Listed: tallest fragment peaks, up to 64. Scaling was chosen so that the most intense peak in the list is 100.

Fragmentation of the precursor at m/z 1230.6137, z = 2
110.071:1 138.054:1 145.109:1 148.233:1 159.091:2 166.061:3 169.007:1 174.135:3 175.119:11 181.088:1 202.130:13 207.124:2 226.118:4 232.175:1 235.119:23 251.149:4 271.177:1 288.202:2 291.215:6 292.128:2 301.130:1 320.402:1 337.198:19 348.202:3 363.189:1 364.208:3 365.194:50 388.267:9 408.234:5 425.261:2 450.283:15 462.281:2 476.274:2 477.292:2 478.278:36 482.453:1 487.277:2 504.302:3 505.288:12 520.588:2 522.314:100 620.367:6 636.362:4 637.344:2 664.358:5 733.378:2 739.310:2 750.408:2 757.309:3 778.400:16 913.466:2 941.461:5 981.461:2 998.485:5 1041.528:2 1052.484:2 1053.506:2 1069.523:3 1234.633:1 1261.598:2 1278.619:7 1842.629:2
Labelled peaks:
- y_4, 522.314
- b_2, 365.194
- b_3, 478.278
- int. PH, 235.119
- a_2, 337.198
- b_5, 778.400
- a_3, 450.283
- b_1, 202.130
- y_4-NH3, 505.288
- y_1, 175.119
- y_10, 1278.619
- b_7, 998.485
- y_3-NH3, 408.234
- b_4, 664.358
- b_6, 941.461
- a_4, 636.362
- int. HL, 251.149
- int. PQ, 226.118
- b_8, 1069.523
- a_1, 174.135
- int. PHL, 348.202
- y_4-H2O, 504.302
- immonium W, 159.091
- y_10-NH3, 1261.598
- b_7-NH3, 981.461
- a_5, 750.408
- int. PH-CO, 207.124
- y_5, 637.344
- a_8, 1041.528
- int. YGA, 292.128
- y_2, 288.202
- a_6, 913.466
- y_8, 1053.506
- y_3, 425.261
- int. WN, 301.130
- y_2-NH3, 271.177
- whole tag, 145.109
- immonium H, 110.071
ID: [+144.1021]-GYIWNYGALPQTWEDPHLR [0.99]
Modified residues: an iTRAQ 4-plex tag on the N-terminus; Monoisotopic mass: 2459.2144 Da; Share of listed intensity explained: 86%; Bonds covered: 15 of 18; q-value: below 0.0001; Protein match: Inorganic pyrophosphatase 2, mitochondrial (Ppa2, Q91VM9); Residues: 132-150; Organism: Mus musculus; Measured neutral mass: 2459.213 Da

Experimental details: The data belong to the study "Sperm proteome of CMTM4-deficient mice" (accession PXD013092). In terms of species, the sample is from Mus musculus. Experimental condition: material: sperm; itraq mix: Cmtm4 knockout and wild type. The sample was digested using trypsin. Spectra were acquired on Q Exactive.